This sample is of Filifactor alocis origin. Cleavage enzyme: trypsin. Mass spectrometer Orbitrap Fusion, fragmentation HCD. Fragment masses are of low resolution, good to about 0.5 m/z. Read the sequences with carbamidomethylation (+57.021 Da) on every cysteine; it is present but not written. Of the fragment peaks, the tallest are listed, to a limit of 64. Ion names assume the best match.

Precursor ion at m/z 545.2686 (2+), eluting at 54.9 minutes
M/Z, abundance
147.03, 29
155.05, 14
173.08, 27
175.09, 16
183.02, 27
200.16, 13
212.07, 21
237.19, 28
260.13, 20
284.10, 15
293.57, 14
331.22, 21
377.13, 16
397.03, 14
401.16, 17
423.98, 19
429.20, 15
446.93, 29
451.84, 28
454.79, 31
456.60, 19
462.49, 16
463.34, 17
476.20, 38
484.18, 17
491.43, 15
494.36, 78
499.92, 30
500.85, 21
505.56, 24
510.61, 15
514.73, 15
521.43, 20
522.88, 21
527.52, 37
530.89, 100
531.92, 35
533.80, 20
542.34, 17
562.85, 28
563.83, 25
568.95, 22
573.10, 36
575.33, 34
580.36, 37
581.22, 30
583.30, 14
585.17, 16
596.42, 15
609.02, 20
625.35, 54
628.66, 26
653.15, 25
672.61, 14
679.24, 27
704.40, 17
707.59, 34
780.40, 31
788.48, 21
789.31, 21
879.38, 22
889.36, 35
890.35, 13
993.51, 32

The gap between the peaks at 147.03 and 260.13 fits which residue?
The observed gap, 113.10, agrees with the residue mass of leucine or isoleucine (L/I), 113.08.

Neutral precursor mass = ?
Neutral mass = 2 × (m/z − 1.00728) = 1088.523 Da.

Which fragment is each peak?
y1+ at 147.03, a2+ at 173.08, b2-H2O+ at 183.02, y2+ at 260.13, b3-H2O+ at 284.10, y3+ at 331.22, y4+ at 494.36, y5+ at 625.35, y6+ at 788.48, y7+ at 889.36, y7+ isotope at 890.35

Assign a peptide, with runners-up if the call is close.
1. EATYMYAIK 99%

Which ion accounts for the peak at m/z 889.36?
The ion observed at m/z 889.36 is y7+. It represents the last 7 residues (TYMYAIK), charge 1+.

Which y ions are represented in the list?
y1, y2, y3, y4, y5, y6 and y7.

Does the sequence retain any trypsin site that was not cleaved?
Count: 0.

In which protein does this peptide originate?
Glutamate dehydrogenase (gluD, D6GU59), residues 403 to 411.